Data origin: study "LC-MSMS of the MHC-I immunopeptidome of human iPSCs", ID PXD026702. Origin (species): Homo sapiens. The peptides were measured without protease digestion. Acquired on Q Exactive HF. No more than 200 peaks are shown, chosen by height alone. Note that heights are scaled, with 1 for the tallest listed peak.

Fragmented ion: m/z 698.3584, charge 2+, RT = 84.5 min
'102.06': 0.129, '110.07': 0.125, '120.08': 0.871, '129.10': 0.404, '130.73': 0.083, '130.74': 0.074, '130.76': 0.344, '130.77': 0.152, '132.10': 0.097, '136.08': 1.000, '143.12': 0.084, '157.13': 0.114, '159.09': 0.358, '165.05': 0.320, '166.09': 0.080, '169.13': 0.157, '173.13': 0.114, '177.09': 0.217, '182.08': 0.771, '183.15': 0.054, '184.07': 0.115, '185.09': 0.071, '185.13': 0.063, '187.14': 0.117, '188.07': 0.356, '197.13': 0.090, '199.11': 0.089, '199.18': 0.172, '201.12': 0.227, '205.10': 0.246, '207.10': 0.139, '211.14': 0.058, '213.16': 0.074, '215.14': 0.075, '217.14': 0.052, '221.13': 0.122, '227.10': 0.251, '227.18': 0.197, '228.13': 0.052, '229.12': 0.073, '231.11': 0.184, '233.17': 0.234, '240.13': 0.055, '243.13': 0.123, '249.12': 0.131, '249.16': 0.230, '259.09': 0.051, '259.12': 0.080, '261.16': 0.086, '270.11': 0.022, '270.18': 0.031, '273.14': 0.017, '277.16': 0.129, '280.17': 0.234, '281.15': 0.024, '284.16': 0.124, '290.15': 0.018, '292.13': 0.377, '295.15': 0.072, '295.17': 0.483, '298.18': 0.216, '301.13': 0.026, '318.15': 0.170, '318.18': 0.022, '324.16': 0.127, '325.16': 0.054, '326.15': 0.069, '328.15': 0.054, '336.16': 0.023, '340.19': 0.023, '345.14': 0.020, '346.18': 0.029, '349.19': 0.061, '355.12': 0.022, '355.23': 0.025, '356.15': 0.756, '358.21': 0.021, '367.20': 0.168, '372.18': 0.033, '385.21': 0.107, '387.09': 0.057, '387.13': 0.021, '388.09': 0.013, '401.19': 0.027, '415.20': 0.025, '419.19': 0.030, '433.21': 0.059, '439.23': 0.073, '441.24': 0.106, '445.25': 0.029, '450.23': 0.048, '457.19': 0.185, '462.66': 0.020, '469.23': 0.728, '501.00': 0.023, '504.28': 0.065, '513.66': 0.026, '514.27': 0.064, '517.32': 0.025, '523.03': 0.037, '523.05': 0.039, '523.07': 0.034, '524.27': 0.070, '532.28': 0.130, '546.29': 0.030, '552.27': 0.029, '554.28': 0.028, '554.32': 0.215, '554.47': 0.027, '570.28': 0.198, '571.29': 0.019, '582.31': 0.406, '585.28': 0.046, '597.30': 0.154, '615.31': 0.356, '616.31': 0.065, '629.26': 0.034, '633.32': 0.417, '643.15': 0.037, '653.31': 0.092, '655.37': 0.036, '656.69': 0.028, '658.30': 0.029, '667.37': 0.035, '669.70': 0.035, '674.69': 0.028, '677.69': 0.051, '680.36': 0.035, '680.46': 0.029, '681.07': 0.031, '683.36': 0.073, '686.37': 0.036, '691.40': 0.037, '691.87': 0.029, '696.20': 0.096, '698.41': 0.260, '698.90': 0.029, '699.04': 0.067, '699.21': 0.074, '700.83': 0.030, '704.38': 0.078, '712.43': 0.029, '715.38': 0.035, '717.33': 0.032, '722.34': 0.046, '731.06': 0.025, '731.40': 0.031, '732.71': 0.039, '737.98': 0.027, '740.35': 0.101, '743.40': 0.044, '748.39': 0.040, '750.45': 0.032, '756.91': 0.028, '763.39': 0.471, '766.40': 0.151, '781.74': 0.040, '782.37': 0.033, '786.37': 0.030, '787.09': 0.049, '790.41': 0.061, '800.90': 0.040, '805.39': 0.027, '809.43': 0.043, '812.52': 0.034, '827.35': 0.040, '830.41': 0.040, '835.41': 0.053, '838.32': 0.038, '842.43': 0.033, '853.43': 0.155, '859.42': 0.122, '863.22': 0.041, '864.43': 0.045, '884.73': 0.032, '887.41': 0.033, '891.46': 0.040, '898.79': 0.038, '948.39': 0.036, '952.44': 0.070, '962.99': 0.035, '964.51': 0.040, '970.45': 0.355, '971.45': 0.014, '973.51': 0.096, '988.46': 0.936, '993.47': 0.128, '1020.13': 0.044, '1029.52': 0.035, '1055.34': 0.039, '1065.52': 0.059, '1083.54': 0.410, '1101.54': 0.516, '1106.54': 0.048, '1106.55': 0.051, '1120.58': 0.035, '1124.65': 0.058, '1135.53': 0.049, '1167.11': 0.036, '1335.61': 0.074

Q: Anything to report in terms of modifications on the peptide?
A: No, none.

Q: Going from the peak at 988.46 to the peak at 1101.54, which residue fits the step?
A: It works out to 113.08, which fits leucine or isoleucine (L/I) (residue mass 113.08).

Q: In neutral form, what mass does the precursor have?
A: Evaluating 2 × (m/z − 1.00728) gives 1394.702 Da.

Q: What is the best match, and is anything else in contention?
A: FTSPVTPEELLY (confidence 99%)

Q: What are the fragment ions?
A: 102.06 is imm E; 120.08 is imm F; 136.08 is imm Y; 182.08 is y1; 221.13 is a2; 231.11 is b2-H2O; 249.12 is b2; 277.16 is y2-H2O; 280.17 is internal PVT-H2O; 284.16 is internal SPV; 295.17 is y2; 298.18 is internal PVT; 318.15 is b3-H2O; 328.15 is internal TPE; 336.16 is b3; 356.15 is internal PEE; 372.18 is internal EEL; 385.21 is internal TSPV; 415.20 is b4-H2O; 433.21 is b4; 457.19 is internal TPEE; 469.23 is internal PEEL; 504.28 is a5; 514.27 is b5-H2O; 524.27 is internal PVTPE; 532.28 is b5; 582.31 is internal PEELL; 615.31 is b6-H2O; 633.32 is b6; 653.31 is internal PVTPEE; 763.39 is y6; 859.42 is b8; 864.43 is y7; 970.45 is b9-H2O; 971.45 is b9-H2O 13C; 988.46 is b9; 1083.54 is b10-H2O; 1101.54 is b10